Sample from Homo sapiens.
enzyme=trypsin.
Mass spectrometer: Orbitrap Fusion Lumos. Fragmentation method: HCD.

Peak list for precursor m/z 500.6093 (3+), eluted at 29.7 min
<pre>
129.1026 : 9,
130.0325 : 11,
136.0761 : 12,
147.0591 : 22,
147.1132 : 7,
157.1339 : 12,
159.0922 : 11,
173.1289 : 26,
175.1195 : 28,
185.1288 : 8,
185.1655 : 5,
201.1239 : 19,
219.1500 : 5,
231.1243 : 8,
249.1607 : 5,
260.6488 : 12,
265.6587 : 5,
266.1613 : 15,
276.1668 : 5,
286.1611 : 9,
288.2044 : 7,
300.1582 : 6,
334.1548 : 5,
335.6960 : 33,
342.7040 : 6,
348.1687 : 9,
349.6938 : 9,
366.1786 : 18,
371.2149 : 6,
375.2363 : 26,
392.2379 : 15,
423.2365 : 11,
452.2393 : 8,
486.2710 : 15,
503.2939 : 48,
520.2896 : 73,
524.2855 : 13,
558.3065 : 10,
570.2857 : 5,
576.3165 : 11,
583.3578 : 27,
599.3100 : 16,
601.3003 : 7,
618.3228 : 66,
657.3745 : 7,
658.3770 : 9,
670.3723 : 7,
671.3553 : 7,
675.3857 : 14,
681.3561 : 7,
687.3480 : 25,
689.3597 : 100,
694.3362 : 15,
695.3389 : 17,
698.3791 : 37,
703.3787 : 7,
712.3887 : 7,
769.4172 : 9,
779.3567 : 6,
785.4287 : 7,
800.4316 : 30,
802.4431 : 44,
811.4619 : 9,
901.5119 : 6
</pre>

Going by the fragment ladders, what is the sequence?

The precursor ion at m/z 500.6093 carries charge 3+, so its neutral mass is 1498.806 Da.

y-ion series, C-terminus onward, starting at 19.018 (water plus a proton):
y1 175.1195: +156.1017 = R
y2 288.2044: +113.0849 = L/I
y3 375.2363: +87.0319 = S
y4 503.2939: +128.0576 = Q
y5 618.3228: +115.0289 = D
y6 689.3597: +71.0369 = A
y7 802.4431: +113.0834 = L/I
y8 901.5119: +99.0688 = V
The gap from the last y ion to the whole peptide (MH+) is 598.30, which corresponds to residues left unassigned

b fragments, read from the N-terminus, starting with one proton (1.007):
b2 266.1613: +265.1540 = a gap (could be H + K, in either order)
b3 452.2393: +186.0780 = W
b4 599.3100: +147.0707 = F
b5 698.3791: +99.0691 = V
b6 811.4619: +113.0828 = L/I

Putting the steps together: <265.1540>WFVLADQSLR. This is not a full sequence. L stands for leucine or isoleucine, which have the same mass.

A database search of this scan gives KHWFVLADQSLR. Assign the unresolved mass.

The gap of 265.1540 is KH, calculated 265.154.
Whole peptide: calculated 1498.804 Da, measured 1498.806.

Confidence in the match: confident, 99%
What each peak is:
175.1195,y1
288.2044,y2
375.2363,y3
503.2939,y4
618.3228,y5
689.3597,y6
802.4431,y7
901.5119,y8
266.1613,b2
452.2393,b3
599.3100,b4
300.1582,b4^2
698.3791,b5
349.6938,b5^2
811.4619,b6
486.2710,y4-17
601.3003,y5-17
681.3561,b5-17
157.1339,internal LA-28
173.1289,internal SL-28
185.1288,internal LA
201.1239,internal SL
334.1548,internal WF
570.2857,internal HWFV
159.0922,immonium W